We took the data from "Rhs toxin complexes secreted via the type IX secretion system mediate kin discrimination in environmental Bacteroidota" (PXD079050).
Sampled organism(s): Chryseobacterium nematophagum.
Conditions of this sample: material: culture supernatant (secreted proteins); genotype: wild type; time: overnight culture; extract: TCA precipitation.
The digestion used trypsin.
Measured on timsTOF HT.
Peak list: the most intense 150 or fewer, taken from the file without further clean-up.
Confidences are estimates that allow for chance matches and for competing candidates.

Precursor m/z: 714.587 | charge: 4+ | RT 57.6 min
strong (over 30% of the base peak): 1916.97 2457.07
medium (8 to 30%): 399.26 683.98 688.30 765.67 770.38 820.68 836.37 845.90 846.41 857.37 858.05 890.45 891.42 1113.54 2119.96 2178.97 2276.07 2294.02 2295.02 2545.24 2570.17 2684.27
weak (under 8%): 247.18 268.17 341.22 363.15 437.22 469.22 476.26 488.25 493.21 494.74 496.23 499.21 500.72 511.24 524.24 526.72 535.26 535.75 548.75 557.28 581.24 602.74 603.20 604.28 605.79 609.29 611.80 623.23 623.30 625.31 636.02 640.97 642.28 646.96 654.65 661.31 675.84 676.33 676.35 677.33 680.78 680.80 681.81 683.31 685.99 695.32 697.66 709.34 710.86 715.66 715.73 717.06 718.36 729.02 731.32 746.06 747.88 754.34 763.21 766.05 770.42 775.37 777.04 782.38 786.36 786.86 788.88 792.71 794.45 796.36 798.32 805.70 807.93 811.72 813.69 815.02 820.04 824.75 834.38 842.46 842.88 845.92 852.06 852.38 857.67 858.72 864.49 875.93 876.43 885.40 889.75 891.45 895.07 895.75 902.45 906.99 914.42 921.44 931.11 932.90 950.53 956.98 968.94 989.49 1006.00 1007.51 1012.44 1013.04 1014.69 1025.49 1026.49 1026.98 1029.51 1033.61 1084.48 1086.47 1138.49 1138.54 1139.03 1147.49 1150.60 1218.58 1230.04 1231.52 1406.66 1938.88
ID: ATLLYDEIDHNPLFETFC[Carbamidomethyl]EKEDR 0.99
Chemical formula: C126H187N31O43S | Monoisotopic mass: 2854.3120 Da | Explained intensity: 26% | Bonds covered: 13 of 22 | Protein match: Phosphoserine aminotransferase (serC, A0A3M7LCU4) | Organism: Chryseobacterium nematophagum
Matched peaks:
* 2457.07 = y19
* 2295.02 = y18 13C
* 2570.17 = y20
* 2178.97 = y17
* 2294.02 = y18
* 836.37 = y6
* 857.37 = y20+++
* 683.98 = y16+++
* 399.26 = b4
* 1025.49 = y16++
* 834.38 = y13-NH3++
* 268.17 = b3-H2O
* 895.07 = y21+++
* 524.24 = y12+++
* 1147.49 = y18++
* 1084.48 = y8
* 968.94 = y15++
* 842.88 = y13++
* 683.31 = b12-NH3++
* 680.80 = y10++
* 1138.49 = y18-H2O++
* 676.33 = y5